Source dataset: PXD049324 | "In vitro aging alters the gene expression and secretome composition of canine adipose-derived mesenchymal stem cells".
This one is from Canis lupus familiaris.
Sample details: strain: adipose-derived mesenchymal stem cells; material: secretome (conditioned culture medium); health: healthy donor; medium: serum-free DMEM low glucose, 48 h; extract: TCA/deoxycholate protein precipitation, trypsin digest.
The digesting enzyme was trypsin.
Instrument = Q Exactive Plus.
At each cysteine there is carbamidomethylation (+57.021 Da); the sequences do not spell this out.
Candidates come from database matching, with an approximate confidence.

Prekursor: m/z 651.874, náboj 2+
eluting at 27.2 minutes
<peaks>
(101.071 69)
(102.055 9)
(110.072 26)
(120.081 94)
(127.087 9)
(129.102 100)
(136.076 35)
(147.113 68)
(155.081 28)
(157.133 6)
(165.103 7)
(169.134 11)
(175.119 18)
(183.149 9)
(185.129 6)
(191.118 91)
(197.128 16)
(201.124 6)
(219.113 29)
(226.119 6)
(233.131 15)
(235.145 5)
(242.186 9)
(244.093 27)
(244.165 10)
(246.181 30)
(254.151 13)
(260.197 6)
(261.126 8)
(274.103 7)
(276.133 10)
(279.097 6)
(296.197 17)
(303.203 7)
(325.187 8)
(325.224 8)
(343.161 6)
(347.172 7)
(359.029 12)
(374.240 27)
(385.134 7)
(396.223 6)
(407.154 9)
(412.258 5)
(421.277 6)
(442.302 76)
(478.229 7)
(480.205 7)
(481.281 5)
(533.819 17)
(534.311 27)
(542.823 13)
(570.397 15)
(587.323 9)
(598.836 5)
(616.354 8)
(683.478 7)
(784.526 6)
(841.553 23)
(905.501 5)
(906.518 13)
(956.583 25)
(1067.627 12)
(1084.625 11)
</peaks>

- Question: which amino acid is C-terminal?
  K, lysine.

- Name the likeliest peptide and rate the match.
  AFQDGTLKPVVK
Reliability: firm, 99%

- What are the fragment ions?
  101.071	immonium Q
120.081	immonium F
129.102	y1-H2O
147.113	y1
169.134	PV-CO internal
191.118	a2
197.128	PV internal
219.113	b2
242.186	LK internal
244.093	QD internal
246.181	y2
274.103	DGT internal
276.133	FQ internal
296.197	PVV internal
325.224	KPV internal
347.172	b3
421.277	y8²⁺
442.302	y4
533.819	y10-H2O²⁺
534.311	y10-NH3²⁺
542.823	y10²⁺
570.397	y5
616.354	y11²⁺
683.478	y6
784.526	y7
841.553	y8
956.583	y9
1084.625	y10

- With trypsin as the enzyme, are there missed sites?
  Zero.

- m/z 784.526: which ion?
  m/z 784.526 corresponds to y7, i.e. the last 7 residues (TLKPVVK), charge 1+.